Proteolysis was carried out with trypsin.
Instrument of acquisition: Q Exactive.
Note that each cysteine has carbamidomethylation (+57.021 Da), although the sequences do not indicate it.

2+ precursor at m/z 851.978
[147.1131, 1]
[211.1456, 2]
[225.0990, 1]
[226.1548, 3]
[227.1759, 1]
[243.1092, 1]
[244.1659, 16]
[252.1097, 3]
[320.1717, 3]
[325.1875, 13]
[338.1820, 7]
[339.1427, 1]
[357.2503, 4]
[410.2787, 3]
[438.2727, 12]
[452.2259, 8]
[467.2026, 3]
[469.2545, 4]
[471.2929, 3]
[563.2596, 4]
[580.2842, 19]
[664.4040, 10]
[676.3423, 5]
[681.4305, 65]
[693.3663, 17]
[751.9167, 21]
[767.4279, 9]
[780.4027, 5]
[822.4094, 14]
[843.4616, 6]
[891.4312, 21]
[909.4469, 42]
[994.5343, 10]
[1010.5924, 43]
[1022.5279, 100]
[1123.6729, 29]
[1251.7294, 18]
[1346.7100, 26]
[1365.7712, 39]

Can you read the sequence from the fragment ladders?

The precursor at m/z 851.978, charge 2+, has a neutral mass of 1701.941 Da.

y ions, from the C-terminus, starting at water plus a proton (19.018):
y1 147.1131: +128.0953 = K
y2 244.1659: +97.0528 = P
y3 357.2503: +113.0844 = L/I
y4 471.2929: +114.0426 = N
y6 681.4305: +210.1376 = a gap that fits L/I + P (order open)
y(n) 1010.5924: +329.1619 = an unresolved gap
y(n) 1123.6729: +113.0805 = L/I
y(n) 1251.7294: +128.0565 = Q
y(n) 1365.7712: +114.0418 = N
The last y ion falls 337.18 short of MH+, which corresponds to an unresolved gap

b ladder, read from the N-terminal end, beginning with a proton (1.007):
b(n) 338.1820: +337.1747 = an unresolved gap
b(n) 452.2259: +114.0439 = N
b(n) 580.2842: +128.0583 = Q
b(n) 693.3663: +113.0821 = L/I
b(n) 780.4027: +87.0364 = S
b(n) 909.4469: +129.0442 = E
b(n) 1022.5279: +113.0810 = L/I
b(n) 1346.7100: +324.1821 = an unresolved gap
How far from the last b ion to MH+ minus water? 338.23 = an unresolved gap

So far the sequence reads [gap 337.1747]NQLSEL[gap 210.1376]NLPK, with masses in place of the unread parts. L is written for L/I.

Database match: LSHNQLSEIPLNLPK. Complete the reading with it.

- LSH: calculated 337.175, observed 337.1747
- PL: calculated 210.137, observed 210.1376
The peptide's calculated mass is 1701.941 Da.

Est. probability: 0.99
Interpreted peaks: 1022.5279: b9, 681.4305: y6, 1010.5924: y9, 909.4469: b8, 1365.7712: y12, 1123.6729: y10, 1346.7100: b12, 751.9167: y13++, 891.4312: b8-H2O, 580.2842: b5, 1251.7294: y11, 693.3663: b6, 244.1659: y2, 325.1875: internal PLN, 438.2727: internal IPLN, 994.5343: a9, 664.4040: y6-NH3, 452.2259: b4, 338.1820: b3, 843.4616: prec-NH3++, 780.4027: b7, 676.3423: b6-NH3, 563.2596: b5-NH3, 357.2503: y3, 471.2929: y4, 467.2026: internal SHNQ, 226.1548: y2-H2O, 320.1717: b3-H2O, 252.1097: internal HN, 211.1456: internal IP, 339.1427: internal SHN, 225.0990: internal SH, 147.1131: y1, 243.1092: internal NQ